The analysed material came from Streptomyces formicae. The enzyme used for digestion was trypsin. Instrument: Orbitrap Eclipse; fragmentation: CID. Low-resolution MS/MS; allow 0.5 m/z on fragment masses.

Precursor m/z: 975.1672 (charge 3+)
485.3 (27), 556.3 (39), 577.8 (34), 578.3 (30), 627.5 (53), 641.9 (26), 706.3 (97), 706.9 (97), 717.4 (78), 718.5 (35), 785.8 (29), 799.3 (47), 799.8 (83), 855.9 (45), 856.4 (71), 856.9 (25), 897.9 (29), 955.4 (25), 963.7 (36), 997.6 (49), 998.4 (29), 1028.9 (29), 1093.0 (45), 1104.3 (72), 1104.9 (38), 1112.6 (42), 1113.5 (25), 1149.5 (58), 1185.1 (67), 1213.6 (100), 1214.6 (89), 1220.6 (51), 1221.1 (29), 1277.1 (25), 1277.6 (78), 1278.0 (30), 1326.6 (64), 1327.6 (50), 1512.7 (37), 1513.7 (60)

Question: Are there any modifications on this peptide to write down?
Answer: Yes, as follows: a TMTpro tag on the N-terminus.

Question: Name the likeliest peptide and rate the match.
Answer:
1. (tmtpro)-ALIDAGGHDQEWLTDEQLAANPVR, high, 99%

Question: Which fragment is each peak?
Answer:
485.3: y4
556.3: y5
577.8: b9(2+)
627.5: y6
641.9: b10(2+)
706.3: b11(2+)
717.4: b4
718.5: b4 iso1
799.8: b12(2+)
856.4: b13(2+)
897.9: b14-17(2+) or b14-18(2+)
955.4: b15-17(2+) or b15-18(2+)
997.6: y9
998.4: y9 iso1
1028.9: b16(2+)
1093.0: b17(2+)
1104.3: y20(2+)
1112.6: y10
1113.5: y10 iso1
1149.5: b18(2+)
1185.1: b19(2+)
1213.6: y11
1214.6: y11 iso1
1220.6: b20(2+)
1277.6: b21(2+)
1326.6: y12
1327.6: y12 iso1
1512.7: y13